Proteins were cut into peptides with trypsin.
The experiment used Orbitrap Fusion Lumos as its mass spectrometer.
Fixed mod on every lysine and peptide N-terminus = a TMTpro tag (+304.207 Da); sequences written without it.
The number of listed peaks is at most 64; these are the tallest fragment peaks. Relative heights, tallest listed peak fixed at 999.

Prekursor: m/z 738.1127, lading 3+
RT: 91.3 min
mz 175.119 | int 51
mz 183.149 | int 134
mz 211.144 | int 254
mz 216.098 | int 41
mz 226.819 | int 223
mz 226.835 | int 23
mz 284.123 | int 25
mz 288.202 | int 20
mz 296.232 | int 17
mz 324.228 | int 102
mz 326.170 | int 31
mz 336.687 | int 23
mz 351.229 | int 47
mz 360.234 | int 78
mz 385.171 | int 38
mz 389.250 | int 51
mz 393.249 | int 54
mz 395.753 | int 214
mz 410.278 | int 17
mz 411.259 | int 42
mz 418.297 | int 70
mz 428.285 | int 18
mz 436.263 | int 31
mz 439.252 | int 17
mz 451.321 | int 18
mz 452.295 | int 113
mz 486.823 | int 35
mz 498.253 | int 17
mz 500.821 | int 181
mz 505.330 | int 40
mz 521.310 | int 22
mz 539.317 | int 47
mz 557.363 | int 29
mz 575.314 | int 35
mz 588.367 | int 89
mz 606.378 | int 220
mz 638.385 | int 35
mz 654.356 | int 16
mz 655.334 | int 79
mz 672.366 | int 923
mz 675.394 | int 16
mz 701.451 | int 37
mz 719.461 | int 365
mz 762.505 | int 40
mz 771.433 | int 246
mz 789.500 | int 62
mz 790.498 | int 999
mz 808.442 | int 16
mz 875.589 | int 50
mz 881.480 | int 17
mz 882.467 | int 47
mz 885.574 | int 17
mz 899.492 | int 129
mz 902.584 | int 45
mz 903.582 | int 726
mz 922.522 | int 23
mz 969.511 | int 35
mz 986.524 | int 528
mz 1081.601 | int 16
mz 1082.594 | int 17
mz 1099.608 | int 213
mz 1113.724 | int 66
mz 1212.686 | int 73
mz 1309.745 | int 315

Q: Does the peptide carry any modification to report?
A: No modifications to list.

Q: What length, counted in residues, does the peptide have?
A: Number of residues: 18.

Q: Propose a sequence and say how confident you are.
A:
1. LSTLALPLISQVPGETLR: almost certain

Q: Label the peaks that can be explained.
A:
175.119 → y1
183.149 → internal LP-28
211.144 → internal LP
216.098 → internal SQ
284.123 → internal PGE
288.202 → y2
324.228 → internal LPL
336.687 → y6^2+
385.171 → internal PGET
389.250 → y3
411.259 → internal PLIS
418.297 → b1
498.253 → internal PGETL
505.330 → b2
539.317 → internal PLISQ
575.314 → y5
588.367 → b3-18
606.378 → b3
638.385 → internal PLISQV
654.356 → y6-18
655.334 → y6-17
672.366 → y6
701.451 → b4-18
719.461 → b4
762.505 → a5
771.433 → y7
790.498 → b5
875.589 → a6
881.480 → y8-18
882.467 → y8-17
885.574 → b6-18
899.492 → y8
903.582 → b6
986.524 → y9
1081.601 → y10-18
1099.608 → y10
1113.724 → b8
1212.686 → y11
1309.745 → y12

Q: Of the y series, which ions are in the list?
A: y1, y2, y3, y5, y6, y7, y8, y9, y10, y11 and y12.

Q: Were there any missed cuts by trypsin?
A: None present.

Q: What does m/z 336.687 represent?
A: m/z 336.687 corresponds to y6^2+, i.e. the last 6 residues (PGETLR), charge 2+.

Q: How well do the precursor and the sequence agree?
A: Calculated m/z 738.1127 implies an error of 0.0 ppm.